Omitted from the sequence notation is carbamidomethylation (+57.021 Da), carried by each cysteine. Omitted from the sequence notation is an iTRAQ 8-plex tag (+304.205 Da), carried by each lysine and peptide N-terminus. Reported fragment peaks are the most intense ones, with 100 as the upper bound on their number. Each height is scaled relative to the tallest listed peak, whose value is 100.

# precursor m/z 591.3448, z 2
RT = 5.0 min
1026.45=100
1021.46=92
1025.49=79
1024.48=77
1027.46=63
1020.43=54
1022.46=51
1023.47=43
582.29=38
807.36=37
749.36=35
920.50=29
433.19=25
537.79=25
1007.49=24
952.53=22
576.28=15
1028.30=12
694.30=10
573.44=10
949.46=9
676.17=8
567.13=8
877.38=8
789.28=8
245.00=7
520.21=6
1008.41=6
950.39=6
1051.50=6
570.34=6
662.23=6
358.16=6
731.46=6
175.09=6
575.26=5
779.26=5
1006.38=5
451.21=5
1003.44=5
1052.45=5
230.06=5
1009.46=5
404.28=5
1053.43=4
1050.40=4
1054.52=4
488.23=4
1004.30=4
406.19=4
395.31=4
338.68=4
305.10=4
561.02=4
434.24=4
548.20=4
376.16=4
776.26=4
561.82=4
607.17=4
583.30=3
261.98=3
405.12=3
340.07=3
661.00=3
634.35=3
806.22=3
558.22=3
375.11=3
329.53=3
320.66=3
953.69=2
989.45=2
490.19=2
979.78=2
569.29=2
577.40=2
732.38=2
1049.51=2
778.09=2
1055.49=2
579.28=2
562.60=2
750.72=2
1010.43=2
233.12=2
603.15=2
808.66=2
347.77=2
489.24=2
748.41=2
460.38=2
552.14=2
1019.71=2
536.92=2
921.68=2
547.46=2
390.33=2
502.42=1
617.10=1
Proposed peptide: QSSSLLSR (0.99)
PTMs: only the fixed ones | Error: +2.7 ppm | Matched intensity: 24% | Bond coverage: 7 of 7 | From protein: Fatty acid synthase subunit alpha (FAS2, P19097) | Precursor neutral mass: 1180.675 Da
Peak assignments: y1+ 175.09, y4+ 488.23, y5+ 575.26, y6+ 662.23, y7+ 749.36, b1+ 433.19, b2+ 520.21, b4+ 694.30, b5+ 807.36, b6+ 920.50, b7+ 1007.49, y3-NH3+ 358.16, y5-NH3+ 558.22, b4-H2O+ 676.17, b5-H2O+ 789.28, b7-H2O+ 989.45, a3+ 579.28, precursor-H2O++ 582.29, b1+ isotope 434.24, y4+ isotope 489.24, b6+ isotope 921.68, b7+ isotope 1008.41

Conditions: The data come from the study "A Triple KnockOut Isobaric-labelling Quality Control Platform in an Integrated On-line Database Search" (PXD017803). The sample comes from Saccharomyces cerevisiae. The protein sample was treated with trypsin for digestion. The fragmentation method was CID. Low-resolution MS/MS; allow 0.5 m/z on fragment masses.